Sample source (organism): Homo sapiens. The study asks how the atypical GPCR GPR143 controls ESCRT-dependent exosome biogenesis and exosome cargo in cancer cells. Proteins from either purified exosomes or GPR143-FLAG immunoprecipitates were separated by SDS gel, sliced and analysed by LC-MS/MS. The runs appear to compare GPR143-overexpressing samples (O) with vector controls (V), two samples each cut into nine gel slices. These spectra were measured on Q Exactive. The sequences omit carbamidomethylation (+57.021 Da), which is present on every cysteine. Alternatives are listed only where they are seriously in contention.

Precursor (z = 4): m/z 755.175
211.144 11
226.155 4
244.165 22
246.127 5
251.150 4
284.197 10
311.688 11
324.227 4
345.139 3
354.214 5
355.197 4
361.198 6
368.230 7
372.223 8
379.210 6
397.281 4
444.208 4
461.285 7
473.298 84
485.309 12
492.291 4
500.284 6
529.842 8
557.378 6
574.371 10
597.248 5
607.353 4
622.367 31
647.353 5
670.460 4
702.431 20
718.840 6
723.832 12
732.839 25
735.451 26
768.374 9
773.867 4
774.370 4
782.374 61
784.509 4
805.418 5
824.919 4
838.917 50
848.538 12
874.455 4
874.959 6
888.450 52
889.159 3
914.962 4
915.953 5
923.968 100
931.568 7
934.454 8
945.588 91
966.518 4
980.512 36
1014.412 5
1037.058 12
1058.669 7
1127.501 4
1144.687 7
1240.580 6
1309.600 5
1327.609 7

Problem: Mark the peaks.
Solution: int. LP at 211.144, y2-H2O+ at 226.155, y2+ at 244.165, a2+ at 246.127, int. IH at 251.150, int. IVA at 284.197, y5++ at 311.688, int. LLP at 324.227, y3-H2O+ at 354.214, y3-NH3+ at 355.197, y6++ at 368.230, y3+ at 372.223, int. HIQ at 379.210, int. IVAL at 397.281, int. PLIH at 461.285, y8++ at 473.298, y4+ at 485.309, int. IHIQ at 492.291, y9++ at 529.842, int. PLIHI at 574.371, b5+ at 597.248, y5+ at 622.367, int. PLIHIQ at 702.431, b13-H2O++ at 723.832, b13++ at 732.839, y6+ at 735.451, b14++ at 782.374, b15++ at 838.917, y7+ at 848.538, b16++ at 888.450, b17-H2O++ at 914.962, b17++ at 923.968, y8+ at 945.588, b18++ at 980.512, b9+ at 1014.412, b19++ at 1037.058, y9+ at 1058.669, b10+ at 1127.501, b11+ at 1240.580, b12-H2O+ at 1309.600, b12+ at 1327.609

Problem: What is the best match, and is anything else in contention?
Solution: CLDHACLGSLLSHVIVALLPLIHIQPK, very strong, 99%

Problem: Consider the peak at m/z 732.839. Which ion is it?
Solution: Identity of m/z 732.839: b13++ - the first 13 residues (CLDHACLGSLLSH), charge 2+.

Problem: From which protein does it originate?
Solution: Serine/threonine-protein kinase ATR (ATR, Q13535), residues 1202 to 1228.

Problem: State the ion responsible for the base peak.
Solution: m/z 923.968 is labelled b17++, which refers to the first 17 residues (CLDHACLGSLLSHVIVA), charge 2+.